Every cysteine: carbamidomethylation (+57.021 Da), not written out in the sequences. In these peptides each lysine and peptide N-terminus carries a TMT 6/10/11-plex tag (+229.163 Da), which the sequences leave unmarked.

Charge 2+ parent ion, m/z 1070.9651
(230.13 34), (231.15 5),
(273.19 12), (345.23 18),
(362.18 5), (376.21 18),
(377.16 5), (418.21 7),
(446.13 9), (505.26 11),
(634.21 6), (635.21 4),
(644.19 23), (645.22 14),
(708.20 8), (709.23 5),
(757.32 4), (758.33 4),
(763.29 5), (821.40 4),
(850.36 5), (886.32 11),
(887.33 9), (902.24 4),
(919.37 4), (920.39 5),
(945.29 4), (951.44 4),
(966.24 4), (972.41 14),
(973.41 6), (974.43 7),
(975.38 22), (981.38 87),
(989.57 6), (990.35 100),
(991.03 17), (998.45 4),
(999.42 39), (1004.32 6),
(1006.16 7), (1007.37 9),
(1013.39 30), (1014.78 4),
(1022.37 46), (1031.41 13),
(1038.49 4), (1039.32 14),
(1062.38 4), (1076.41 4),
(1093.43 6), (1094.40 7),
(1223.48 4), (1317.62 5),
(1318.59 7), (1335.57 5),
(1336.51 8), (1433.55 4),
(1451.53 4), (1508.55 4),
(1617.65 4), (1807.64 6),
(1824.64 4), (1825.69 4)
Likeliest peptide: DTM[Oxidation]DLESSS[Phospho]SEEEK
Certainty: less likely, 35%
Next best: DTM[Oxidation]DLES[Phospho]SSSEEEK, less likely, 30%; DTM[Oxidation]DLESS[Phospho]SSEEEK, less likely, 25%; DTM[Oxidation]DLESSSS[Phospho]EEEK, less likely, 5%
Taxon: Homo sapiens
Fragment annotation (top candidate):
m/z 1022.37: p-H3PO4(2+)
m/z 999.42: y6-H2O
m/z 345.23: b1
m/z 376.21: y1
m/z 505.26: y2
m/z 446.13: b2
m/z 708.20: b4
m/z 418.21: a2
m/z 634.21: y3
m/z 1093.43: y8-H3PO4
m/z 850.36: y5
m/z 763.29: y4
m/z 1335.57: y10-H3PO4
m/z 377.16: y1 iso1
m/z 821.40: b5
m/z 919.37: y6-H3PO4
m/z 1433.55: y10

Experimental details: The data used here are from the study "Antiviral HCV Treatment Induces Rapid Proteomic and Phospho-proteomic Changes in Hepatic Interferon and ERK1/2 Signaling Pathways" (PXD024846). Material from Homo sapiens was analysed. Lysates reduced, alkylated, methanol/chloroform precipitated, LysC/trypsin digested, TMT10plex labelled, pooled; Fe-NTA phosphopeptide enrichment; nanoLC C18 Orbitrap, SPS-MS3 (HCD) and a second HCD-MS2 ion-trap analysis. The sample: material: liver biopsy; clinical group: chronic hepatitis C virus infection; treatment: before and after direct-acting antiviral therapy mixed in TMT plex. Which instrument? Orbitrap Fusion. MS2 resolution: low (0.5 m/z tolerance).